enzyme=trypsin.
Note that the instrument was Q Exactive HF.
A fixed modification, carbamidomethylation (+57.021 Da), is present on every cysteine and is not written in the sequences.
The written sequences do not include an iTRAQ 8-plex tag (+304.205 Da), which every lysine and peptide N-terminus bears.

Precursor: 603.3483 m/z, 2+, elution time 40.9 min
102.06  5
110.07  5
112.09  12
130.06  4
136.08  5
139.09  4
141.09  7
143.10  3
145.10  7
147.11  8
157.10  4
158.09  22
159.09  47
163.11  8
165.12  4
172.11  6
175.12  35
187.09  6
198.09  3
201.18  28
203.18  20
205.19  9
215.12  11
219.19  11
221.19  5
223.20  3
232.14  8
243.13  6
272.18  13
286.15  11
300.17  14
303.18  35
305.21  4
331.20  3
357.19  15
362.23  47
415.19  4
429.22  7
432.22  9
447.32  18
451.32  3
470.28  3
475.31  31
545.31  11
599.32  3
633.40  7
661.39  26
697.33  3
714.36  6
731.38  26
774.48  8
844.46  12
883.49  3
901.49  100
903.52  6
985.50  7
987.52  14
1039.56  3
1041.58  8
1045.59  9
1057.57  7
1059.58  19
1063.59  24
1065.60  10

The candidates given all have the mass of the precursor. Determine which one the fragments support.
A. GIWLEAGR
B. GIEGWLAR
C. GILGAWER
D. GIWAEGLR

Choice A (GIWLEAGR). Matched b and y ions stand at 12 for A, 7 for B, 5 for C and 7 for D.

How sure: almost certain, 99%
Annotated peaks: 362.23: b1, 159.09: Imm-W, 303.18: y3, 175.12: y1, 475.31: b2, 731.38: y6, 661.39: b3, 158.09: y1-NH3, 447.32: a2, 357.19: y6-H2O(2+), 300.17: IW internal, 272.18: IW-CO internal, 844.46: y7, 112.09: Imm-R-NH3, 545.31: y5, 215.12: y2-NH3, 286.15: y3-NH3, 432.22: y4, 774.48: b4, 232.14: y2, 633.40: a3, 243.13: LE internal, 903.52: b5, 714.36: y6-NH3, 102.06: Imm-E, 305.21: whole tag, 415.19: y4-NH3